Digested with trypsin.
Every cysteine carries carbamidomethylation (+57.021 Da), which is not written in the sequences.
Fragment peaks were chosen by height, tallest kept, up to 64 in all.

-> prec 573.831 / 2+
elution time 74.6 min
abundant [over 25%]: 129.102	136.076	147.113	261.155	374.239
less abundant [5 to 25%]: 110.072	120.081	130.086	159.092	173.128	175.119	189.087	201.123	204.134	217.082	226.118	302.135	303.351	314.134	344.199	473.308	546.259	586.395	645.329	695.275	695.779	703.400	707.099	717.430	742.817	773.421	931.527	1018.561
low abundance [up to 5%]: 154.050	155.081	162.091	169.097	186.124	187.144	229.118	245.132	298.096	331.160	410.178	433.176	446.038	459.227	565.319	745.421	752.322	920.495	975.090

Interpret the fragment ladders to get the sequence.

Precursor record: m/z 573.831 | charge 2+ | neutral mass 1145.647 Da.

Starting from water plus a proton (19.018), the y series reads from the C-terminus:
y1 147.113: +128.095 = K
y2 204.134: +57.021 = G
y3 261.155: +57.021 = G
y4 374.239: +113.084 = L/I
y5 473.308: +99.069 = V
y6 586.395: +113.087 = L/I
y ion 1018.561: +432.166 = an unassigned stretch
Subtract the last y ion from the whole peptide (MH+): 128.09 = K

Partial sequence: K[432.166]LVLGGK. Leu and Ile weigh the same, so both are written L.

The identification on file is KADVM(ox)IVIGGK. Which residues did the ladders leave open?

Gap 432.166 -> ADVM(ox) (432.168)
Peptide mass: 1145.648 Da (calculated).

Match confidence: 99%
Peak identities: 129.102 [y1-H2O]; 130.086 [y1-NH3]; 147.113 [y1]; 186.124 [y2-H2O]; 204.134 [y2]; 261.155 [y3]; 374.239 [y4]; 433.176 [int(ADVM(ox))]; 473.308 [y5]; 565.319 [p-NH3++]; 586.395 [y6]; 773.421 [b7]; 1018.561 [y10]